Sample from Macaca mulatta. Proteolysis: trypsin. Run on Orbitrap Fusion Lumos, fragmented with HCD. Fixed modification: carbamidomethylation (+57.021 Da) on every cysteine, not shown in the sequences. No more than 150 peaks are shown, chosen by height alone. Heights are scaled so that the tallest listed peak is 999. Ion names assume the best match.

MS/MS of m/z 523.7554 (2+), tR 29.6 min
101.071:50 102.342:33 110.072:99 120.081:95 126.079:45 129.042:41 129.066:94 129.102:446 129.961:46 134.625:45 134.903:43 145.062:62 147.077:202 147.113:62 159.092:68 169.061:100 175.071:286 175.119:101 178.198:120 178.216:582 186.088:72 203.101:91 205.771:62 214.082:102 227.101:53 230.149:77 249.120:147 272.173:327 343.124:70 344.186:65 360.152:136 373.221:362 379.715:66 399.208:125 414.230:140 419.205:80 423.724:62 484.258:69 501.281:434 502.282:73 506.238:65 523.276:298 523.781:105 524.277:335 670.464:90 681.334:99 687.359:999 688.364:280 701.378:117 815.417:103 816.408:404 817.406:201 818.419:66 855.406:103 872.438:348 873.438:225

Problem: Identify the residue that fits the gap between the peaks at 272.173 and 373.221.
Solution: Gap 101.048: threonine (T), residue mass 101.048.

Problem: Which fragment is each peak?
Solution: 101.071 (Imm-Q), 145.062 (internal SG), 147.077 (a2), 159.092 (Imm-W), 175.071 (b2), 175.119 (y1), 186.088 (internal GQ), 214.082 (b3-H2O), 272.173 (y2), 343.124 (b4-NH3), 344.186 (y5^2), 360.152 (b4), 373.221 (y3), 399.208 (y6-H2O^2), 484.258 (y4-NH3), 501.281 (y4), 502.282 (y4 13C), 687.359 (y5), 688.364 (y5 13C), 815.417 (y6), 855.406 (y7-NH3), 872.438 (y7), 873.438 (y7 13C)

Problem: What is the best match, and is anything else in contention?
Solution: SSGQWQTPR [0.99]

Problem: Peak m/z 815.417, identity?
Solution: For m/z 815.417, the assignment is y6: the last 6 residues (QWQTPR), charge 1+.

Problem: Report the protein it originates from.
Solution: Complement C2 (C2, F6YJW2), residues 66 to 74; number of other genes with the same peptide: 1.

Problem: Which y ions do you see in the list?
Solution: y1, y2, y3, y4, y5, y6 and y7.